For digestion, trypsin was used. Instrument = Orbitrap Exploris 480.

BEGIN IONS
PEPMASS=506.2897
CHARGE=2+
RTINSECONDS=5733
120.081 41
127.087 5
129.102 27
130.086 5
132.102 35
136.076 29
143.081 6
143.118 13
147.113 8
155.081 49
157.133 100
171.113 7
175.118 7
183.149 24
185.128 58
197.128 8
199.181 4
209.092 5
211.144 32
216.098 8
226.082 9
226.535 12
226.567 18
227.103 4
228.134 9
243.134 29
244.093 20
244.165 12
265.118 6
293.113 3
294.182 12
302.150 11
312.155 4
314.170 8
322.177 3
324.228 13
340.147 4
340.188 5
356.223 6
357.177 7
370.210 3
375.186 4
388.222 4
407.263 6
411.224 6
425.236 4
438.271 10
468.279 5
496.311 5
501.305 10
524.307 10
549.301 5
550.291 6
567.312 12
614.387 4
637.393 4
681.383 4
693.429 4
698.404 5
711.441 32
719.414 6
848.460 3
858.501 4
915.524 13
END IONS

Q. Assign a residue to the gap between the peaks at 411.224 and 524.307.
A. Peak-to-peak difference 113.083; matches leucine or isoleucine (L/I), residue mass 113.084.

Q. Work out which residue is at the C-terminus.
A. Leucine or isoleucine, symbol L/I.

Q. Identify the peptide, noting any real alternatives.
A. AIEPLLNEL 0.98

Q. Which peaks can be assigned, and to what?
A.
157.133 → a2
185.128 → b2
132.102 → y1
243.134 → y2-H2O
324.228 → int(PLL)
567.312 → int(PLLNE)
438.271 → int(PLLN)
524.307 → b5
314.170 → b3
357.177 → y3-H2O
411.224 → b4
496.311 → a5
340.188 → int(IEP)
698.404 → y6
681.383 → y6-NH3
637.393 → b6
375.186 → y3
322.177 → int(IEP-H2O)

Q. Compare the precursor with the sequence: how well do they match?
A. Theoretical m/z = 506.2897, thus error = 0.0 ppm.

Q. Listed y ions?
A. y1, y3 and y6.